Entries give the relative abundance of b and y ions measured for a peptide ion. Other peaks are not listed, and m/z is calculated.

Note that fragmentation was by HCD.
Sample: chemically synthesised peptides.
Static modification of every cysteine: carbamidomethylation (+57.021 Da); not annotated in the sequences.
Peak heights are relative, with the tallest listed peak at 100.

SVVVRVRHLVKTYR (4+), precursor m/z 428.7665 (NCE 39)
175.119	67	y_1
187.108	17	b_2
220.119	1	y_3²⁺
271.176	2	b_5²⁺
284.166	3	y_4²⁺
286.176	3	b_3
333.700	1	y_5²⁺
338.182	27	y_2
390.242	2	y_6²⁺
398.761	14	b_7²⁺
439.230	58	y_3
443.274	2	y_10³⁺
458.772	13	y_7²⁺
467.291	25	b_8²⁺
476.297	9	y_11³⁺
509.319	100	y_12³⁺
523.833	11	b_9²⁺
541.346	2	b_5
542.342	32	y_13³⁺
567.325	43	y_4
573.367	4	b_10²⁺
586.357	9	y_9²⁺
637.414	4	b_11²⁺
640.414	1	b_6
666.393	19	y_5
779.477	9	y_6
796.515	5	b_7
916.536	7	y_7

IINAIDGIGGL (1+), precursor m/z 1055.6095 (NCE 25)
132.102	1	y_1
227.175	3	b_2
246.145	3	y_3
341.218	15	b_3
359.229	2	y_4
412.255	85	b_4
416.250	4	y_5
525.340	34	b_5
531.277	20	y_6
640.366	30	b_6
644.361	14	y_7
697.388	100	b_7
715.398	6	y_8
810.472	57	b_8
829.441	11	y_9
867.493	18	b_9
924.515	10	b_10
942.525	1	y_10

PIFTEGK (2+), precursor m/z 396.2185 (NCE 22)
147.113	2	y_1
204.134	17	y_2
211.144	26	b_2
291.150	1	y_5²⁺
333.177	4	y_3
347.692	1	y_6²⁺
358.213	3	b_3
434.225	9	y_4
459.260	1	b_4
581.293	100	y_5
588.303	5	b_5
645.324	1	b_6
694.377	31	y_6

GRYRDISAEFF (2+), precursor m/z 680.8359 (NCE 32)
166.086	35	y_1
214.130	6	b_2
313.155	34	y_2
324.664	64	b_5²⁺
381.206	4	b_6²⁺
424.722	7	b_7²⁺
460.241	8	b_8²⁺
524.762	100	b_9²⁺
533.294	5	b_4
598.296	33	b_10²⁺
648.321	22	b_5
713.350	5	y_6
919.474	5	b_8
1048.517	7	b_9
1147.542	8	y_9

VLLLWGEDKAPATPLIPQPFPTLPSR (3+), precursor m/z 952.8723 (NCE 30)
175.119	3	y_1
213.160	10	b_2
326.244	17	b_3
359.204	9	y_3
439.328	3	b_4
457.758	7	y_8²⁺
570.314	15	y_10²⁺
625.407	3	b_5
670.388	14	y_6
746.414	3	b_14²⁺
914.509	63	y_8
926.498	2	b_8
1042.568	7	y_9
1116.605	2	y_21²⁺
1125.630	12	b_10
1139.621	100	y_10
1252.705	6	y_11
1394.768	6	b_13
1604.905	3	b_15
1717.989	3	b_16

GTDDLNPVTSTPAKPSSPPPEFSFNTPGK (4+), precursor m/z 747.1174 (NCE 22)
159.076	92	b_2
301.187	22	y_3
389.130	39	b_4
449.227	30	y_8²⁺
502.214	52	b_5
516.278	16	y_5
610.801	42	y_11²⁺
616.257	64	b_6
628.988	14	y_18³⁺
659.327	100	y_12²⁺
663.346	37	y_6
713.310	21	b_7
750.378	41	y_7
790.737	38	y_23³⁺
791.391	35	b_16²⁺
828.752	15	y_24³⁺
834.907	52	b_17²⁺
897.446	43	y_8
942.978	26	y_18²⁺
943.131	21	y_27³⁺
1026.489	16	y_9
1037.018	18	y_20²⁺
1045.008	27	b_21²⁺
1123.542	79	y_10
1220.595	23	y_11

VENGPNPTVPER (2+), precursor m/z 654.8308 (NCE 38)
175.119	26	y_1
229.118	43	b_2
304.162	3	y_2
343.161	2	b_3
349.695	10	y_6²⁺
400.183	1	b_4
401.214	77	y_3
455.243	3	y_8²⁺
500.283	12	y_4
540.775	1	y_10²⁺
601.330	11	y_5
698.383	100	y_6
812.426	12	y_7
909.479	27	y_8
966.500	23	y_9
1080.543	19	y_10
1209.586	1	y_11

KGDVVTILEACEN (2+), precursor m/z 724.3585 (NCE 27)
133.061	52	y_1
262.103	43	y_2
301.151	6	b_3
357.213	3	b_7²⁺
400.219	16	b_4
413.755	14	b_8²⁺
422.134	71	y_3
478.277	37	b_9²⁺
493.171	35	y_4
499.287	58	b_5
513.795	30	b_10²⁺
593.810	3	b_11²⁺
600.335	27	b_6
622.214	23	y_5
658.332	4	b_12²⁺
713.419	100	b_7
735.298	47	y_6
826.503	73	b_8
848.382	9	y_7
949.430	11	y_8
955.546	80	b_9
1026.583	77	b_10
1186.614	43	b_11
1315.656	20	b_12